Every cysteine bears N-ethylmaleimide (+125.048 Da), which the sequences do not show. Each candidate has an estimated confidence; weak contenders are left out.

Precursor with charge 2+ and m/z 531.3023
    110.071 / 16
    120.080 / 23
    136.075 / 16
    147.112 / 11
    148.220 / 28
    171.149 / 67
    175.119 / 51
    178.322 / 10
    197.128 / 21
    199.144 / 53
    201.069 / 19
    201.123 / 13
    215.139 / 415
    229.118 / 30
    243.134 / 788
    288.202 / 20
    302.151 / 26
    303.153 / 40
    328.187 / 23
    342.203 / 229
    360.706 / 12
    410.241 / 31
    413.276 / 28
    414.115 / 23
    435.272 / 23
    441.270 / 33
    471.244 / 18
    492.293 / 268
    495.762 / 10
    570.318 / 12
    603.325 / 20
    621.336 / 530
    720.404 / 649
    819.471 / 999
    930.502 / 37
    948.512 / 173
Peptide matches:
#1 LEVVEGFLR	very strong, 99%
Modified residues: none
Formula: C49H80N12O14
Explained intensity: 95%
Bond coverage: 8 of 8
Precursor neutral mass: 1060.590 Da
Peak identities: imm F = 120.080 | internal VV-28 = 171.149 | y1 = 175.119 | internal VV = 199.144 | internal EV-28 = 201.123 | a2 = 215.139 | internal EV = 229.118 | b2 = 243.134 | y2 = 288.202 | internal EVV = 328.187 | b3 = 342.203 | y6^2 = 360.706 | y7^2 = 410.241 | a4 = 413.276 | y3 = 435.272 | b4 = 441.270 | y4 = 492.293 | b5 = 570.318 | y5-18 = 603.325 | y5 = 621.336 | y6 = 720.404 | y7 = 819.471 | y8-18 = 930.502 | y8 = 948.512

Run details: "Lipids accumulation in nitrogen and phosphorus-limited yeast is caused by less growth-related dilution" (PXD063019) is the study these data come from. The study covers Yarrowia lipolytica and Rhodotorula toruloides. Recorded for this sample: strain: IFO0880; material: cells; method: label-free data-dependent acquisition, Orbitrap Fusion Lumos. Protease for the digest: trypsin. Fragmented by HCD.